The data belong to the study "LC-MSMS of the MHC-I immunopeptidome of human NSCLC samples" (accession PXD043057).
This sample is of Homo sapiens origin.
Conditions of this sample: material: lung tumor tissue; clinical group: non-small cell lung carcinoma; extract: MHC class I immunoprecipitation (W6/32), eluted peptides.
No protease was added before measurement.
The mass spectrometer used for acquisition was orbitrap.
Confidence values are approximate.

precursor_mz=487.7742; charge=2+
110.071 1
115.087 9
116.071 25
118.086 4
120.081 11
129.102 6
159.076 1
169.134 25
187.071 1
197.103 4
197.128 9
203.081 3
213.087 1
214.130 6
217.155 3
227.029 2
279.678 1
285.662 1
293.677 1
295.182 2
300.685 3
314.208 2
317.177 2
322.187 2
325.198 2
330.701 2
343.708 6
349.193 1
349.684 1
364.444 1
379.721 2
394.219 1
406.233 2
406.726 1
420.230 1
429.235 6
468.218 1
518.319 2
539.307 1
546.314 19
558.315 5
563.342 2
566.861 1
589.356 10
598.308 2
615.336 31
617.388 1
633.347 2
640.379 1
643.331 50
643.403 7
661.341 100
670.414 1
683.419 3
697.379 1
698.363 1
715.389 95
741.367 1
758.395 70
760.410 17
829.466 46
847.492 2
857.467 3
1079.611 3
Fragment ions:
mz,ion
661.341,b6
758.395,b7
643.331,b6-H2O
829.466,a8
169.134,int. PV-CO
546.314,b5
120.081,imm. F
197.128,int. PV
429.235,y4
214.130,b2
118.086,y1
197.103,b2-NH3
857.467,b8
217.155,y2
314.208,y3
633.347,a6
325.198,b3-NH3
518.319,a5
741.367,b7-NH3
420.230,b8-H2O(2+)
213.087,int. DP
Candidate peptides:
* GRKFGDPVV | confident, 99%
Elemental formula: C44H71N13O12; Mass error: -0.7 ppm; Bond coverage: 5 of 8; Protein's organism: Homo sapiens; Measured neutral mass: 973.534 Da